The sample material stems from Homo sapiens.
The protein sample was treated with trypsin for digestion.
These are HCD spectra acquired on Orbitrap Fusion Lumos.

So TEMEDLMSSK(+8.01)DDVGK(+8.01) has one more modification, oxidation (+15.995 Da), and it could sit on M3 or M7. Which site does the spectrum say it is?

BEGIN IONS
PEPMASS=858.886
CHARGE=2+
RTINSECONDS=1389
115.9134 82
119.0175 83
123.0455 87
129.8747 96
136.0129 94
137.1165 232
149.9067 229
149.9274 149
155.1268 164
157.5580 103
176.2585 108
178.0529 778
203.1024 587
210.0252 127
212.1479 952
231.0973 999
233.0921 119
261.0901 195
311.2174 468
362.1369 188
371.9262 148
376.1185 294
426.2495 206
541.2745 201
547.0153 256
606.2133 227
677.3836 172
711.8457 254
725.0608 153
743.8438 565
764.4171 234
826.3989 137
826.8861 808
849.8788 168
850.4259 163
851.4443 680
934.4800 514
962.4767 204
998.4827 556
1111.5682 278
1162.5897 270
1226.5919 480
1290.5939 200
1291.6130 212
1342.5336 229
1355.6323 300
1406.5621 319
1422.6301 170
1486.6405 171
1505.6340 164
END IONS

The peptide is TEMEDLM(+15.99)SSK(+8.01)DDVGK(+8.01), with the modification on M7. It is M7, and not M3, that fits y_9 at 998.4827, y_11 at 1226.5919 and y_12 at 1355.6323.

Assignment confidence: 0.99
Fragment assignments: 137.1165 y_1-H2O | 155.1268 y_1 | 203.1024 a_2 | 212.1479 y_2 | 231.0973 b_2 | 261.0901 EM internal | 311.2174 y_3 | 362.1369 b_3 | 376.1185 MED internal | 426.2495 y_4 | 541.2745 y_5 | 606.2133 b_5 | 677.3836 y_6 | 711.8457 y_13-CH4SO^2+ | 743.8438 y_13^2+ | 764.4171 y_7 | 826.8861 precursor-CH4SO^2+ | 849.8788 precursor-H2O^2+ | 851.4443 y_8 | 934.4800 y_9-CH4SO | 998.4827 y_9 | 1111.5682 y_10 | 1162.5897 y_11-CH4SO | 1226.5919 y_11 | 1355.6323 y_12 | 1406.5621 b_12 | 1505.6340 b_13